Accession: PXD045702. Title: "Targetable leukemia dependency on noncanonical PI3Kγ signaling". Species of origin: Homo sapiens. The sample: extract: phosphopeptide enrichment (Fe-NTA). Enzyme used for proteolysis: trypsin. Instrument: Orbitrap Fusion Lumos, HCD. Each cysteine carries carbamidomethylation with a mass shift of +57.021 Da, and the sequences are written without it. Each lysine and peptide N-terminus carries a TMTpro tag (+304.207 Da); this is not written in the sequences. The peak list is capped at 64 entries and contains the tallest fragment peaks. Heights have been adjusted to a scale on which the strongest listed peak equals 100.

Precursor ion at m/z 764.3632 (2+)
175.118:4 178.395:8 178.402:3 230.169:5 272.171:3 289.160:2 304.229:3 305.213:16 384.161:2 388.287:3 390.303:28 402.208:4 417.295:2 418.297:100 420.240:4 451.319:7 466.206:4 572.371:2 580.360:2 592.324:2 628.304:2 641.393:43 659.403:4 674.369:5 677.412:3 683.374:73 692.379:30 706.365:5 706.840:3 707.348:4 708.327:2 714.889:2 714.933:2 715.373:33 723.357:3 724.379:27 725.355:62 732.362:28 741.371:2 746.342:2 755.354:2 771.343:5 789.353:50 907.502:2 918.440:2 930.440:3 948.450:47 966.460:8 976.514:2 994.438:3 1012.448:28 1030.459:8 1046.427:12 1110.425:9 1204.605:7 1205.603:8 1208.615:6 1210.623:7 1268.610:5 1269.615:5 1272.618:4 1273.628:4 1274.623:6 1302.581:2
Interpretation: IPGS(+79.97)PPESM(+15.99)GR [99%]
Mods: phosphorylation on S4 and oxidation on M9; Molecular formula: C55[13C]7H104N15[15N]2O23PS; Precursor mass error: -0.4 ppm; Intensity explained: 56%; Protein: Rab GDP dissociation inhibitor beta (GDI2, P50395); Location: 58-68; Precursor neutral mass: 1526.712 Da
Peak identities:
418.30	b_1
725.36	y_7-64
789.35	y_7
641.39	b_4-98
715.37	parent-98^2+
1012.45	y_10-98
732.36	parent-64^2+
390.30	a_1
305.21	tag ion
1046.43	y_10-64
1110.43	y_10
771.34	y_7-18
466.21	y_4
175.12	y_1
402.21	y_4-64
572.37	b_3
755.35	parent-18^2+
628.30	y_6-64